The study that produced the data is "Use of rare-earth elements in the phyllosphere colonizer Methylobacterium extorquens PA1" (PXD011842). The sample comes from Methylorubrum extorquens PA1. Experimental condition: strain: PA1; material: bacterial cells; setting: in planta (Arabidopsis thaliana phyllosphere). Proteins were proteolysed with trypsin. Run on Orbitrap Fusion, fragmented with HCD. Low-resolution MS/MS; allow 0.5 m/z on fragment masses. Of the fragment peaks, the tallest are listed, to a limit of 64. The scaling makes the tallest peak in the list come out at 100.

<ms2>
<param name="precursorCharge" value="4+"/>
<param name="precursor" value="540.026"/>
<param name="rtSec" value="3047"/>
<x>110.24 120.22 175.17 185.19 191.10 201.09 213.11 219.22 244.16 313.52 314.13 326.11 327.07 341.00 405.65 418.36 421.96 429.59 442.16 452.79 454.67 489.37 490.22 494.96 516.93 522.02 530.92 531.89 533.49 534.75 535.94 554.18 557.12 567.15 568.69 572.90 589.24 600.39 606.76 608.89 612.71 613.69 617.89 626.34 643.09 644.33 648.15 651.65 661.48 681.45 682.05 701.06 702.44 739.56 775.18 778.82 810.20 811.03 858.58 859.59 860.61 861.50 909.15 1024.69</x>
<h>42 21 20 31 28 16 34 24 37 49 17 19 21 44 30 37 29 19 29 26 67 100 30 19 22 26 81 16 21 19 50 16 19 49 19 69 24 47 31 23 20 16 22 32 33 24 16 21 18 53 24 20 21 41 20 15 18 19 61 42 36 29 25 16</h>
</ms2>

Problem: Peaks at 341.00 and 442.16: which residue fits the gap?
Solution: Delta = 101.16; match: threonine (T) (residue mass 101.05).

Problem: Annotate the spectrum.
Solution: {"H immonium": 110.24, "y1": 175.17, "a2": 185.19, "b2": 213.11, "b3": 341.00, "y3": 418.36, "b4": 442.16, "y12^3": 454.67, "y4": 489.37, "y4+i": 490.22, "y14^3": 516.93, "parent-18^4": 535.94, "b16^3": 557.12, "b11^2": 567.15, "y16^3": 572.90, "y17^3": 606.76, "b12-18^2": 608.89, "y11^2": 612.71, "b12^2": 617.89, "y5": 626.34, "y12^2": 681.45, "b14-18^2": 701.06, "y6": 739.56, "y15^2": 810.20, "y16^2": 858.58, "y17^2": 909.15, "y9": 1024.69}

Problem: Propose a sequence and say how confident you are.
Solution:
1. PDQTPASVHAETLALHAGWR [confident, 99%]

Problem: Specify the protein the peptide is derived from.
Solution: O-acetylhomoserine/O-acetylserine sulfhydrylase (Mchl_3654, B7KWB7), residues 2 to 21.

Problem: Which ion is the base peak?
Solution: m/z 489.37, ion y4, the last 4 residues (AGWR), charge 1+.

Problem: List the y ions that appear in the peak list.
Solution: y1, y3, y4, y5, y6, y9, y11, y12, y14, y15, y16 and y17.

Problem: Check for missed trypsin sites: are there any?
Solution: Missed cleavages: none.